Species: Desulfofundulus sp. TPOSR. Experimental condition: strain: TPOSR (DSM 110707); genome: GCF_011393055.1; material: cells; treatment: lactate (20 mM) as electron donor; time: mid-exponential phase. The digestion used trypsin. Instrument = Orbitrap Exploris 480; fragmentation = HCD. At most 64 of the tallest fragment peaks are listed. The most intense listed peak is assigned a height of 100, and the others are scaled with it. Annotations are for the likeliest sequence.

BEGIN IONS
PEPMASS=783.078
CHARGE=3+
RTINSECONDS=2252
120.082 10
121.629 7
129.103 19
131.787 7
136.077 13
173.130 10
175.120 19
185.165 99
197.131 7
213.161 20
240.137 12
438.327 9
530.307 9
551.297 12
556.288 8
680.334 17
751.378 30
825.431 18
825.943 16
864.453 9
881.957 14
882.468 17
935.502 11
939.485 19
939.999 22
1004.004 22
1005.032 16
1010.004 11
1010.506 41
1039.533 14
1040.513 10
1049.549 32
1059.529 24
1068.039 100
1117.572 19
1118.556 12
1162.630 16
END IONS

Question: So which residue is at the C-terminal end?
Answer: R, that is, arginine.

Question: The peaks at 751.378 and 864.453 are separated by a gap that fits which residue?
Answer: The gap is 113.075, which matches leucine or isoleucine (L/I), residue mass 113.084.

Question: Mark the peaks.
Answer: 175.120 = y1, 551.297 = y4, 680.334 = y5, 751.378 = y6, 864.453 = y7, 935.502 = y8, 1049.549 = y9, 1162.630 = y10, 825.431 = y14²⁺, 939.485 = y16²⁺, 1004.004 = y17²⁺, 1039.533 = y18²⁺, 1068.039 = y19²⁺, 1117.572 = y20²⁺, 213.161 = b2, 1059.529 = y19-NH3²⁺, 825.943 = b16-NH3²⁺, 185.165 = a2, 136.077 = imm. Y

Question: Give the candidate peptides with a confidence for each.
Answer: LVGAEDLTEEKLNALAENVYR
Estimated confidence: near certain

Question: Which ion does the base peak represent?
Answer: The identity of the m/z 1068.039 peak is y19²⁺: the last 19 residues (GAEDLTEEKLNALAENVYR), charge 2+.